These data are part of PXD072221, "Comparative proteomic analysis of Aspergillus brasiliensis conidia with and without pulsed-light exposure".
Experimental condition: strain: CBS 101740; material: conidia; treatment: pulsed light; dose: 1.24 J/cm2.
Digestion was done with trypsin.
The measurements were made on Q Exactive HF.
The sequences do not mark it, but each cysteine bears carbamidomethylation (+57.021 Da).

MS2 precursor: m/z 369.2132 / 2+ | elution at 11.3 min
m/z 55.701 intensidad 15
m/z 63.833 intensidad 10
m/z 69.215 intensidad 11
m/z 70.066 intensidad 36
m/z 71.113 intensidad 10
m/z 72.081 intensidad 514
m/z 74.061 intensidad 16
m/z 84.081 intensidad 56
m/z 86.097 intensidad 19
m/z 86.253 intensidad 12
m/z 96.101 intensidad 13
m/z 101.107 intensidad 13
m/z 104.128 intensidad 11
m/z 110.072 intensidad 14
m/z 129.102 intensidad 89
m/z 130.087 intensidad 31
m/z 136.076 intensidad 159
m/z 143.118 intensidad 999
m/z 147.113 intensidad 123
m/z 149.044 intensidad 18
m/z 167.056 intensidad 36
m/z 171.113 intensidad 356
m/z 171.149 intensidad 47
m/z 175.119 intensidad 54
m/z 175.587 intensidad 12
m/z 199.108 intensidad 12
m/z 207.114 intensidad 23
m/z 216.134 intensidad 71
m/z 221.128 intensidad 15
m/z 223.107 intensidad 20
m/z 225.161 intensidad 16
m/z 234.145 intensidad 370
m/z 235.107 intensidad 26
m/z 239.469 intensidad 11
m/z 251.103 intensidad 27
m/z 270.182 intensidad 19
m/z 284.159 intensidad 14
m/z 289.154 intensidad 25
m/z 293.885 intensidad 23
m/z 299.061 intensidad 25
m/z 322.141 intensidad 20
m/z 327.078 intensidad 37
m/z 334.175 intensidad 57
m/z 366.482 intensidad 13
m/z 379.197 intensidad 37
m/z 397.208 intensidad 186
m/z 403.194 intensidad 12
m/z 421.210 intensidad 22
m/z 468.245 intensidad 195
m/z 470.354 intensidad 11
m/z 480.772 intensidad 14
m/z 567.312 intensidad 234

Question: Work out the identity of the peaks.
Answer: 147.11 [y1]; 234.15 [y2]; 397.21 [y3]; 468.25 [y4]; 567.31 [y5]; 284.16 [y5^2+]; 171.11 [b2]; 270.18 [b3]; 129.10 [y1-18]; 130.09 [y1-17]; 216.13 [y2-18]; 379.20 [y3-18]; 143.12 [a2]; 207.11 [internal-AY-28]; 223.11 [internal-YS-28]; 235.11 [internal-AY]; 251.10 [internal-YS]; 322.14 [internal-AYS]; 334.18 [internal-VAY]; 421.21 [internal-VAYS]; 72.08 [immonium V]; 84.08 [immonium K-17]; 101.11 [immonium K]; 136.08 [immonium Y]

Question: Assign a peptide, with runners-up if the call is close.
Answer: AVVAYSK
Confidence: 98%

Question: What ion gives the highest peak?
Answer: What appears at m/z 143.118 is a2, namely the first 2 residues (AV), charge 1+, minus CO.

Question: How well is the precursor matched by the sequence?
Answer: Taking 369.2132 as the calculated m/z, the error equals -0.1 ppm.

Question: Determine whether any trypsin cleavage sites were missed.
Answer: No, none.